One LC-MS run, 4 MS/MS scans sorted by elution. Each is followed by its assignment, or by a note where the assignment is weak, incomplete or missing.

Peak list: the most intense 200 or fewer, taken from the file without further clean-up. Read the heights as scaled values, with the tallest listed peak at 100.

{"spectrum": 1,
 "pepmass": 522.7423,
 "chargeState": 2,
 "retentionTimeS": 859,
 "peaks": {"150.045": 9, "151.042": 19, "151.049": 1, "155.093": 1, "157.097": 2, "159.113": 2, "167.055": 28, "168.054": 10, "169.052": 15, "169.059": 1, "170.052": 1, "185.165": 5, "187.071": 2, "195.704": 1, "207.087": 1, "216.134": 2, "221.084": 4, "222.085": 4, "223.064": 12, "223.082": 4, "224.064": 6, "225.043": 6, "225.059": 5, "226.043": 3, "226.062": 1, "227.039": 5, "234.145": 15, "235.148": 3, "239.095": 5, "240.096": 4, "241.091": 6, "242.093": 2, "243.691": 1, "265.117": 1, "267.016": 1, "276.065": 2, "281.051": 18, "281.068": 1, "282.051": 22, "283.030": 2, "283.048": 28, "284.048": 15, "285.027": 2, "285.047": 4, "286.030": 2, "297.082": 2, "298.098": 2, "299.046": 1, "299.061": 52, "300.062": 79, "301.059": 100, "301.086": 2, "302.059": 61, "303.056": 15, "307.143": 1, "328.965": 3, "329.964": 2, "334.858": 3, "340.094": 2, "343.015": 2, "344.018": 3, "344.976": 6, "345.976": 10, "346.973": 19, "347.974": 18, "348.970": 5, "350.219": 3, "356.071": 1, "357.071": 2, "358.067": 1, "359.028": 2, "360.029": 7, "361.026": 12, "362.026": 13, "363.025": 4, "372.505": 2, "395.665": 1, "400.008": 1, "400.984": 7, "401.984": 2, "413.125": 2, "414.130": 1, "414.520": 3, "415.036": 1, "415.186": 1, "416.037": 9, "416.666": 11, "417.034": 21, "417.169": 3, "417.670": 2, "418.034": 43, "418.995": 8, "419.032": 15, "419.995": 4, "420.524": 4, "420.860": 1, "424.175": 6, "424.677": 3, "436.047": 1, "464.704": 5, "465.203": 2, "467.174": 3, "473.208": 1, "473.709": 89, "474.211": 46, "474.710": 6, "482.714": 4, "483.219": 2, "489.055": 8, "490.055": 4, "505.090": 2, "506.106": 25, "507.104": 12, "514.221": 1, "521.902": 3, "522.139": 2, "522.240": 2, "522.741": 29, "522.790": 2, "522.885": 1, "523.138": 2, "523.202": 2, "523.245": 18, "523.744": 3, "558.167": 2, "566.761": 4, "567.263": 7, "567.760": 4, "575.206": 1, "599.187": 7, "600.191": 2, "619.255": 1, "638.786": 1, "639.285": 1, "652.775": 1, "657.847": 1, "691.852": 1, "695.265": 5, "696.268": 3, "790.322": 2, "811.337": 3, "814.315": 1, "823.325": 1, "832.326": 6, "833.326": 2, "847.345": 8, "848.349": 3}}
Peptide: VIHC(cam)DADSK (prob. 40%)
Fragment ions:
  522.741 parent++
  234.145 y2+
  416.666 y7++
  832.326 y7+
  185.165 a2+
  695.265 y6+
  811.337 b7+
  417.169 y7++ 13C
  350.219 b3+
  696.268 y6+ 13C
  235.148 y2+ 13C
  833.326 y7+ 13C
  216.134 y2-H2O+
  417.670 y7++ 13C2
  473.208 y8++
  814.315 y7-H2O+

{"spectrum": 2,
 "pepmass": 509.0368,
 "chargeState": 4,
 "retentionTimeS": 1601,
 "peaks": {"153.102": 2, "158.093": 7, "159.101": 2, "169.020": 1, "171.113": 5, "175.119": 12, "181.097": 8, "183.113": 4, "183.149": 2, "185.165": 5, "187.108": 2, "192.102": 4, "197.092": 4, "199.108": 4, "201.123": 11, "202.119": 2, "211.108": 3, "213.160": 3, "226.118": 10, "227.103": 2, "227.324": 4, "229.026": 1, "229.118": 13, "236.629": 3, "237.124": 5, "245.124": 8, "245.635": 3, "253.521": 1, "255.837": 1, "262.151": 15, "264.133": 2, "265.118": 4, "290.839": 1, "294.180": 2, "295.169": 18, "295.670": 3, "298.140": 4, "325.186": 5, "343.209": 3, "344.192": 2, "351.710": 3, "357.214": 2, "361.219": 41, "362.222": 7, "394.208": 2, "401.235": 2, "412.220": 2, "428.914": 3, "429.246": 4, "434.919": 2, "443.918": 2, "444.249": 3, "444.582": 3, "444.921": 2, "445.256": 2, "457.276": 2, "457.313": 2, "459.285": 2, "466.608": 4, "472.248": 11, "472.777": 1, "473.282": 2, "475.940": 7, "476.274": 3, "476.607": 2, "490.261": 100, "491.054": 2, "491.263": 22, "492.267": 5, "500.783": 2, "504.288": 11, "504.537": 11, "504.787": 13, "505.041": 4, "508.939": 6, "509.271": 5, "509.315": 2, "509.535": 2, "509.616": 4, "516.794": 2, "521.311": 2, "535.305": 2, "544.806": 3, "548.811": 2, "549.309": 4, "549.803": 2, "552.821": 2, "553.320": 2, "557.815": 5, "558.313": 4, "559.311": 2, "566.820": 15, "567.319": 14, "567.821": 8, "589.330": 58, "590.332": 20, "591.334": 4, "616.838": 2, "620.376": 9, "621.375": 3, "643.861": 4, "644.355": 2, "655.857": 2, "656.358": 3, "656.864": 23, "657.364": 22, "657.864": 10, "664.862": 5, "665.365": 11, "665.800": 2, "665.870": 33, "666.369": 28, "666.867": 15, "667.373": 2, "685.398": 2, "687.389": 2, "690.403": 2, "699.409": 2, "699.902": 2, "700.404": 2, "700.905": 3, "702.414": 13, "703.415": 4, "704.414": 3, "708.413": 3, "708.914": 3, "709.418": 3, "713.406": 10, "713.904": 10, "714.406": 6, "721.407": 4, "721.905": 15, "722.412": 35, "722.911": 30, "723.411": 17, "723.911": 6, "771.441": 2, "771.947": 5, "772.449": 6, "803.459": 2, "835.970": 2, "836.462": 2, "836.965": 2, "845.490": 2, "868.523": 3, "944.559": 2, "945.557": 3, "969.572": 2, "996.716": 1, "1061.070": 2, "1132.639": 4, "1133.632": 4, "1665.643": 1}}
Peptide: YTKKVPQVSTPTLVEVSR selected as M+1 (prob. 90%)
Fragment ions:
  490.261 y4+
  589.330 y5+
  361.219 y3+
  722.412 b13++
  665.870 b12++
  722.911 b13++ 13C
  666.369 b12++ 13C
  656.864 b12-H2O++
  491.263 y4+ 13C
  657.364 b12-H2O++ 13C
  590.332 y5+ 13C
  295.169 y5++
  723.411 b13++ 13C2
  566.820 b10++
  262.151 y2+
  666.867 b12++ 13C2
  567.319 b10++ 13C
  504.787 parent-NH3++++ 13C
  229.118 int. VE
  702.414 y6+
  175.119 y1+
  504.537 parent-NH3++++
  504.288 parent-H2O++++
  472.248 y4-H2O+
  201.123 int. VE-CO
  713.406 b13-H2O++
  713.904 b13-H2O++ 13C
  657.864 b12-H2O++ 13C2
  226.118 int. PQ
  620.376 b5+
  181.097 int. TP-H2O
  567.821 b10++ 13C2
  245.124 y2-NH3+
  362.222 y3+ 13C
  158.093 y1-NH3+
  772.449 b14++ 13C
  714.406 b13-H2O++ 13C2
  723.911 b13++ 13C3
  557.815 b10-H2O++
  325.186 int. VPQ
  237.124 a2+
  771.947 b14++
  492.267 y4+ 13C2
  185.165 int. LV-CO
  171.113 int. TP-CO
  265.118 b2+
  199.108 int. TP
  703.415 y6+ 13C
  505.041 parent-NH3++++ 13C2
  1132.639 b10+
  558.313 b10-H2O++ 13C
  591.334 y5+ 13C2
  213.160 int. LV
  295.670 y5++ 13C
  621.375 b5+ 13C
  236.629 y4-H2O++
  444.249 b12+++
  704.414 y6+ 13C2
  211.108 int. VE-H2O
  351.710 y6++
  444.582 b12+++ 13C
  343.209 y3-H2O+
  245.635 y4++
  945.557 b8+ 13C
  667.373 b12++ 13C3
  803.459 y7+
  412.220 int. PQVS
  944.559 b8+
  445.256 b12+++ 13C3
  845.490 b7+
  187.108 int. VS
  836.965 b15++ 13C
  836.462 b15++
  521.311 b4+
  473.282 b8++ 13C
  457.313 int. TKKV
  444.921 b12+++ 13C2
  344.192 y3-NH3+
  472.777 b8++

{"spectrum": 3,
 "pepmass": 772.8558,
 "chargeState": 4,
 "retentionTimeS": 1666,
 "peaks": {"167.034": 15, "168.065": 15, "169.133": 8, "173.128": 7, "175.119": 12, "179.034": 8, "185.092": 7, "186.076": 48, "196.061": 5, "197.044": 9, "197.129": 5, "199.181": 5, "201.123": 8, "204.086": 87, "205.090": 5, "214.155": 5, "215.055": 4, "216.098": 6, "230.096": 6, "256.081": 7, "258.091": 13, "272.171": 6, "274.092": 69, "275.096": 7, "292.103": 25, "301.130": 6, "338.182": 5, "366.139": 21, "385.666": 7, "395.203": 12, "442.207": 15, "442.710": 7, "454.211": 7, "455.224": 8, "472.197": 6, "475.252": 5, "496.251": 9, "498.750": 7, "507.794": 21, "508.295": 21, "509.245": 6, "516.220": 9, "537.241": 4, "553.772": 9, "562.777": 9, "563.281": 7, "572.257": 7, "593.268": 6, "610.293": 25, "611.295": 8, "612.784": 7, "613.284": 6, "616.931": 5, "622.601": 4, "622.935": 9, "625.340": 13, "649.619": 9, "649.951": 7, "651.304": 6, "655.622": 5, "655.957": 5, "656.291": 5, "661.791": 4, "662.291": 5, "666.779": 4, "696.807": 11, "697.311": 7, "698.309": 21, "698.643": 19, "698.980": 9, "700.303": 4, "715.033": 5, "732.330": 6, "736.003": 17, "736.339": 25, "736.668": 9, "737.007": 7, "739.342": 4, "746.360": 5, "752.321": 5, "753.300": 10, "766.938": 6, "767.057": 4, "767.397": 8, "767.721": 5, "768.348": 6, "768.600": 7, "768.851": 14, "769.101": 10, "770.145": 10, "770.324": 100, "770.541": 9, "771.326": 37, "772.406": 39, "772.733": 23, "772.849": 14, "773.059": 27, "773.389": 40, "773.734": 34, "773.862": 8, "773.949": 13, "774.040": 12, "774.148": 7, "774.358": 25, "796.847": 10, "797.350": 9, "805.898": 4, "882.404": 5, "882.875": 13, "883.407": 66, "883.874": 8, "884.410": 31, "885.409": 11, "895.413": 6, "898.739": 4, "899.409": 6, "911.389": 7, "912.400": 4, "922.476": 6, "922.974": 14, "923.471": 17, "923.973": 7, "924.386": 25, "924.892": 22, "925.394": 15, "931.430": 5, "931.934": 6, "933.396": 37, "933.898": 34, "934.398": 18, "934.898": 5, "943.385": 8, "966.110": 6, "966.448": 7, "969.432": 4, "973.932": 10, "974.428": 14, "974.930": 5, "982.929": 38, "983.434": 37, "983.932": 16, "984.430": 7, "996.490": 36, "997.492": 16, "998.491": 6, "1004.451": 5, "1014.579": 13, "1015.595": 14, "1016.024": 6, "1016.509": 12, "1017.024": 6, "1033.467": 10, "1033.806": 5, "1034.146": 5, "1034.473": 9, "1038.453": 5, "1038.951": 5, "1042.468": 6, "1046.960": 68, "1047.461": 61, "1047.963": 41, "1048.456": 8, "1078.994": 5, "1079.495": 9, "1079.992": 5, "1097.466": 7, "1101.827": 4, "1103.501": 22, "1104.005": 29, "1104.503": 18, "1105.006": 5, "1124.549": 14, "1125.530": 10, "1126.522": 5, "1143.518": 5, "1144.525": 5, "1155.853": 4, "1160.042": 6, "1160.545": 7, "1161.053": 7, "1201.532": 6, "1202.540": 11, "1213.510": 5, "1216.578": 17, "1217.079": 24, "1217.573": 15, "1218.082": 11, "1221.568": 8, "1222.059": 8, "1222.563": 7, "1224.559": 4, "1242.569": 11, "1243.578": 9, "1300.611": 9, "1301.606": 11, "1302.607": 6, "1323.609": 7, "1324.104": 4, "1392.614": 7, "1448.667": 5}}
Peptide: VENGHSESSGQTHLEGDTVQIIC(cam)NTGYR (prob. 90%)
Fragment ions:
  770.324 y6+
  1046.960 b20++
  883.407 y7+
  1047.461 b20++ 13C
  1047.963 b20++ 13C2
  982.929 b19++
  933.396 b18++
  771.326 y6+ 13C
  983.434 b19++ 13C
  996.490 y8+
  933.898 b18++ 13C
  884.410 y7+ 13C
  1104.005 b21++ 13C
  924.386 b18-H2O++
  736.339 b21+++ 13C
  610.293 y5+
  1103.501 b21++
  924.892 b18-H2O++ 13C
  698.309 b20+++
  698.643 b20+++ 13C
  934.398 b18++ 13C2
  1104.503 b21++ 13C2
  736.003 b21+++
  983.932 b19++ 13C2
  997.492 y8+ 13C
  925.394 b18-H2O++ 13C2
  442.207 y7++
  1124.549 y9+
  974.428 b19-H2O++ 13C
  768.851 parent-NH3++++ 13C
  772.849 parent++++
  882.875 b17++
  175.119 y1+
  395.203 y3+
  885.409 y7+ 13C2
  796.847 b15++
  769.101 parent-NH3++++ 13C2
  973.932 b19-H2O++
  753.300 y6-NH3+
  496.251 y4+
  797.350 b15++ 13C
  622.935 b18+++ 13C
  736.668 b21+++ 13C2
  553.772 y9-H2O++
  698.980 b20+++ 13C2
  562.777 y9++
  1048.456 b20++ 13C3
  611.295 y5+ 13C
  201.123 a2+
  563.281 y9++ 13C
  1161.053 b22++ 13C2
  498.750 y8++
  737.007 b21+++ 13C3
  385.666 y6++
  984.430 b19++ 13C3
  1160.545 b22++ 13C
  768.600 parent-NH3++++
  442.710 y7++ 13C
  509.245 a5+
  216.098 int. NT
  768.348 parent-H2O++++
  593.268 y5-NH3+
  998.491 y8+ 13C2
  732.330 b14++
  1160.042 b22++
  1038.951 b20-NH3++ 13C
  655.622 b19+++
  338.182 y2+
  656.291 b19+++ 13C2
  655.957 b19+++ 13C
  934.898 b18++ 13C3
  1038.453 b20-NH3++
  1105.006 b21++ 13C3
  1213.510 b12+
  974.930 b19-H2O++ 13C2
  537.241 b5+
  898.739 b25+++
  1224.559 y22-NH3++
  666.779 b13-H2O++
  622.601 b18+++

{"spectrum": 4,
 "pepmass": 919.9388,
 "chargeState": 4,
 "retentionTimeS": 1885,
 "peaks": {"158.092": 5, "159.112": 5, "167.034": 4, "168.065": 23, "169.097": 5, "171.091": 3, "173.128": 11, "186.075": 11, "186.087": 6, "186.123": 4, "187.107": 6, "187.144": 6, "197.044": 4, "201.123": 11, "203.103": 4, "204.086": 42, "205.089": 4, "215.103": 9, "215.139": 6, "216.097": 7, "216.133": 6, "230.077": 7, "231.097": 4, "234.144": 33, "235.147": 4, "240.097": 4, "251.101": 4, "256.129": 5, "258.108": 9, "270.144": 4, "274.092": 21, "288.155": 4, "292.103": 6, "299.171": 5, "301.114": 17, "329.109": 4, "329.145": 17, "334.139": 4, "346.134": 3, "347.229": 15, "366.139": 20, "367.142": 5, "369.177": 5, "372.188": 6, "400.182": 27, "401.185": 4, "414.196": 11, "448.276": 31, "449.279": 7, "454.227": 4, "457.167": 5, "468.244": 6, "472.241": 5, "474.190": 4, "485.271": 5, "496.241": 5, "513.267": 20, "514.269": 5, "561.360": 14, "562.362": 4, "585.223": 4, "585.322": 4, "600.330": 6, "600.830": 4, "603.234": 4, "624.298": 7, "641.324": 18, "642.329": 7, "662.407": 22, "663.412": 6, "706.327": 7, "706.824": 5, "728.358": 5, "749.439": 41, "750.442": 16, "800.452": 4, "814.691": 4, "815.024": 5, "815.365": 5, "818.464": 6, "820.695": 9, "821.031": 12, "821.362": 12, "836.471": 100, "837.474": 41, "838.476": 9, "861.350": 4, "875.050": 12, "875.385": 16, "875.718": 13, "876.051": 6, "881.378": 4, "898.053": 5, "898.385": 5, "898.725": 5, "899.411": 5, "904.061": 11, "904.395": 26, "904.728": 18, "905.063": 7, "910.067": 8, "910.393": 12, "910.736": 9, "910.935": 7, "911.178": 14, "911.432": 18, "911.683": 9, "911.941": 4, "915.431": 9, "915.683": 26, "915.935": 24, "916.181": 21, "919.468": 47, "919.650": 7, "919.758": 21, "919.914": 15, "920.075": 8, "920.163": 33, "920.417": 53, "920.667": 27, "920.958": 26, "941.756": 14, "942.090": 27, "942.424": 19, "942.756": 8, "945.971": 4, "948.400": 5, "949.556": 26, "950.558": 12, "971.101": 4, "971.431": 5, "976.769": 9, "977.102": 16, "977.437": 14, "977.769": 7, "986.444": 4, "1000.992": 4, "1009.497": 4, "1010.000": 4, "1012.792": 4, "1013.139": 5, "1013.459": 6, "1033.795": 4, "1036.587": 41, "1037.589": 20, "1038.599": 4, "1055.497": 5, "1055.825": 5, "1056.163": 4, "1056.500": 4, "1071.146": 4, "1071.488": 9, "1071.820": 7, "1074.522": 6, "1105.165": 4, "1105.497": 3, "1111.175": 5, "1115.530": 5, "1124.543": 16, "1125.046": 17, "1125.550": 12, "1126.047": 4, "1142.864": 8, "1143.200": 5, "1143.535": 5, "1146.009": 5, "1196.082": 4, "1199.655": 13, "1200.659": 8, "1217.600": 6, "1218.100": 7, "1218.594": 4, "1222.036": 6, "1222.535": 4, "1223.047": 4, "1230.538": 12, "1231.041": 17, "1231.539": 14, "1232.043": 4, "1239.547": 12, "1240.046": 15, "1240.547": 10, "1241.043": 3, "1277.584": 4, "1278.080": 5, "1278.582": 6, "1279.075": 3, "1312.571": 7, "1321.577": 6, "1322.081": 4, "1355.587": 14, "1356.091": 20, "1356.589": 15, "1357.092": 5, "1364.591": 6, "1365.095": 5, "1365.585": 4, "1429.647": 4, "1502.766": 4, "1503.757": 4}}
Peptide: VDNALQSGNSQESVTEQDSK(cam)DSTYSLSSTLTLSK (prob. 40%) or VDNALQSGNSQESVTE(cam)QDSKDSTYSLSSTLTLSK (prob. 20%) or VDNALQSGNSQESVTEQD(cam)SKDSTYSLSSTLTLSK (prob. 10%)
Fragment ions (best match):
  836.471 y8+
  749.439 y7+
  837.474 y8+ 13C
  1036.587 y10+
  234.144 y2+
  448.276 y4+
  400.182 b4+
  949.556 y9+
  915.683 parent-NH3++++
  915.935 parent-NH3++++ 13C
  662.407 y6+
  916.181 parent-NH3++++ 13C2
  1356.091 b25-H2O++ 13C
  1037.589 y10+ 13C
  513.267 b5+
  641.324 b6+
  1125.046 y20++ 13C
  301.114 int. DNA
  1231.041 b23-H2O++ 13C
  329.145 b3+
  1124.543 y20++
  750.442 y7+ 13C
  1356.589 b25-H2O++ 13C2
  347.229 y3+
  1240.046 b23++ 13C
  1231.539 b23-H2O++ 13C2
  561.360 y5+
  1355.587 b25-H2O++
  1199.655 y11+
  1239.547 b23++
  1125.550 y20++ 13C2
  950.558 y9+ 13C
  1230.538 b23-H2O++
  201.123 int. VT
  414.196 int. DNAL
  173.128 int. VT-CO
  1240.547 b23++ 13C2
  838.476 y8+ 13C2
  915.431 parent-H2O++++
  258.108 int. QE
  215.103 b2+
  1200.659 y11+ 13C
  230.077 int. DN
  1218.100 y22++ 13C
  624.298 b6-NH3+
  216.097 int. QS
  642.329 b6+ 13C
  1312.571 b13-H2O+
  449.279 y4+ 13C
  372.188 a4+
  215.139 int. TL
  663.412 y6+ 13C
  600.330 y11++
  186.087 int. NA
  818.464 y8-H2O+
  187.144 int. TL-CO
  1364.591 b25++
  216.133 y2-H2O+
  1217.600 y22++
  187.107 a2+
  496.241 b5-NH3+
  1365.095 b25++ 13C
  1357.092 b25-H2O++ 13C3
  514.269 b5+ 13C
  1115.530 y20-H2O++
  299.171 int. NAL
  485.271 a5+
  728.358 b7+
  158.092 int. NA-CO
  1055.497 y29+++
  1055.825 y29+++ 13C
  1038.599 y10+ 13C2
  600.830 y11++ 13C
  288.155 int. SVT
  1502.766 y14+
  231.097 int. TE
  1056.163 y29+++ 13C2
  1429.647 b14+
  562.362 y5+ 13C
  1232.043 b23-H2O++ 13C3
  401.185 b4+ 13C
  1503.757 y14+ 13C
  1009.497 y18++
  1000.992 y18-NH3++
  986.444 b10+
  1218.594 y22++ 13C2
  1056.500 y29+++ 13C3
  1126.047 y20++ 13C3
  240.097 int. QE-H2O
  203.103 int. TE-CO
  1010.000 y18++ 13C
  270.144 int. SVT-H2O
  251.101 int. YS
  235.147 y2+ 13C
  346.134 int. SGNS
  1241.043 b23++ 13C3

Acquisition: Conditions of this sample: material: plasma. Protease for the digest: trypsin. Fragmentation technique: HCD.